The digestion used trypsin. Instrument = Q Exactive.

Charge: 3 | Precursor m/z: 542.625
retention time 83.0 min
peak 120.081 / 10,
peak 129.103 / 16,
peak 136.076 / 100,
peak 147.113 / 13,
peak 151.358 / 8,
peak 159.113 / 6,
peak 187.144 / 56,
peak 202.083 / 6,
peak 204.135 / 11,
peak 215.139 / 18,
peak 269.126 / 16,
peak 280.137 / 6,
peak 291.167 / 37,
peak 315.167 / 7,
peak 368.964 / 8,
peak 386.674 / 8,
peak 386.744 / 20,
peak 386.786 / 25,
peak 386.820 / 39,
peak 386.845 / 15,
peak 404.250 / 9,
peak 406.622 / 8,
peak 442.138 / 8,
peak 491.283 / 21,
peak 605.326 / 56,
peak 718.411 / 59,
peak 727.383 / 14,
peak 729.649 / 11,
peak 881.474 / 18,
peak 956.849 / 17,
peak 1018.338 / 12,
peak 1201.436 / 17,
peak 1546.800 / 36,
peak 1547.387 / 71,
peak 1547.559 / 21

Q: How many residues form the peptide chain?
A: Number of residues: 16.

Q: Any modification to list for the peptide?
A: No, none to report.

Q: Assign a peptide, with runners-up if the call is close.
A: TLMSVAAAYLNSLSGK, probability 99%

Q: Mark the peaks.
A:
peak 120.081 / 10 unassigned,
peak 129.103 / 16 y1-H2O,
peak 136.076 / 100 immonium Y,
peak 147.113 / 13 y1,
peak 151.358 / 8 unassigned,
peak 159.113 / 6 unassigned,
peak 187.144 / 56 a2,
peak 202.083 / 6 int(NS),
peak 204.135 / 11 y2,
peak 215.139 / 18 b2,
peak 269.126 / 16 unassigned,
peak 280.137 / 6 unassigned,
peak 291.167 / 37 y3,
peak 315.167 / 7 int(LNS),
peak 368.964 / 8 unassigned,
peak 386.674 / 8 unassigned,
peak 386.744 / 20 unassigned,
peak 386.786 / 25 unassigned,
peak 386.820 / 39 unassigned,
peak 386.845 / 15 unassigned,
peak 404.250 / 9 y4,
peak 406.622 / 8 unassigned,
peak 442.138 / 8 unassigned,
peak 491.283 / 21 y5,
peak 605.326 / 56 y6,
peak 718.411 / 59 y7,
peak 727.383 / 14 b8-H2O,
peak 729.649 / 11 unassigned,
peak 881.474 / 18 y8,
peak 956.849 / 17 unassigned,
peak 1018.338 / 12 unassigned,
peak 1201.436 / 17 unassigned,
peak 1546.800 / 36 unassigned,
peak 1547.387 / 71 unassigned,
peak 1547.559 / 21 unassigned